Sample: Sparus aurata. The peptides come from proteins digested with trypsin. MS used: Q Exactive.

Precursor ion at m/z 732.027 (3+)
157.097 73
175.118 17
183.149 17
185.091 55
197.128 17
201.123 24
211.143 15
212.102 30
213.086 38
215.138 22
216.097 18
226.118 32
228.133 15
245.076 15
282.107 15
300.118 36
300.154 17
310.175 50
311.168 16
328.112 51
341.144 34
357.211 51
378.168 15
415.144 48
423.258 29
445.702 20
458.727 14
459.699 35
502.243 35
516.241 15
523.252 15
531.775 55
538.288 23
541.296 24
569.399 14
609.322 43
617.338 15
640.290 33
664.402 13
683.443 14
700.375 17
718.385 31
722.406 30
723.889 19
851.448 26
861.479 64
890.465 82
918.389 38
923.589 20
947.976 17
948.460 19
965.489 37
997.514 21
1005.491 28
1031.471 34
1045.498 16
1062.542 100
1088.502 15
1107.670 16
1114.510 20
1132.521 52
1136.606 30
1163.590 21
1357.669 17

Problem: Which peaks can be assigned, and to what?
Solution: 1062.542 y9; 890.465 y15 2+; 157.097 a2; 185.091 b2; 531.775 y9 2+; 1132.521 b10; 328.112 int. PDD; 310.175 y2; 415.144 b4; 609.322 y5; 213.086 int. PD; 918.389 b8; 965.489 y8; 300.118 b3; 459.699 b8 2+; 1031.471 b9; 341.144 int. PNE; 640.290 int. PNELAD; 718.385 int. PSRYIT; 722.406 y6; 212.102 int. PN; 423.258 y3; 1005.491 y17 2+; 851.448 y7; 538.288 y4; 215.138 int. IT; 1163.590 y10; 1114.510 b10-H2O; 948.460 y8-NH3; 300.154 int. LAD; 197.128 int. IT-H2O; 947.976 y16 2+; 1045.498 y18-NH3 2+; 378.168 b7 2+; 516.241 b9 2+; 617.338 int. PSRYI; 282.107 b3-H2O

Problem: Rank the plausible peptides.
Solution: SPDDPSRYITPNELADLYK - firm, 99%